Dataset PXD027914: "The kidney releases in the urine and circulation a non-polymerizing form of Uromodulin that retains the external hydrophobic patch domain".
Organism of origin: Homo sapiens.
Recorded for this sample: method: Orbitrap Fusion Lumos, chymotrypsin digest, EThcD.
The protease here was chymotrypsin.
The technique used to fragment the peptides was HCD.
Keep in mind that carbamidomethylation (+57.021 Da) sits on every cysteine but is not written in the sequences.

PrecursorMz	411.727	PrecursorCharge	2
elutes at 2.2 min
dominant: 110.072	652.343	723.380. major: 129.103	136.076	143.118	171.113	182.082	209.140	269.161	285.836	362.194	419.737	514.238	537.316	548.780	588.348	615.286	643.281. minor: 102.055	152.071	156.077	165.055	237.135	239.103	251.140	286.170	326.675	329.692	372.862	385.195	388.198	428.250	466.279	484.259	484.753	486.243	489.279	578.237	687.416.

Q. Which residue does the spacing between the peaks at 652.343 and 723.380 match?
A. The gap is 71.037, which matches alanine (A), residue mass 71.037.

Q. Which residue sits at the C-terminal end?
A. Y (tyrosine).

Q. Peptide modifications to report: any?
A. No, there is none to report.

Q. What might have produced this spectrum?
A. VADAKRY
Assignment confidence: confident, 99%

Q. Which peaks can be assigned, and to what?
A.
ion	m/z
imm. Y	136.076
a(2)+	143.118
b(2)+	171.113
y(1)+	182.082
y(4)++	269.161
y(5)++	326.675
y(6)++	362.194
y(3)+	466.279
y(4)+	537.316
y(5)+	652.343
y(6)+	723.380

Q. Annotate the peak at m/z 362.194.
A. At m/z 362.194: y(6)++, corresponding to the last 6 residues (ADAKRY), charge 2+.

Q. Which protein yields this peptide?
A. Inter-alpha-trypsin inhibitor heavy chain H2 (ITIH2, P19823), residues 370 to 376.

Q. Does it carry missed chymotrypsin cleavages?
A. None present.

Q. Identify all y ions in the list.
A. y1, y3, y4, y5 and y6.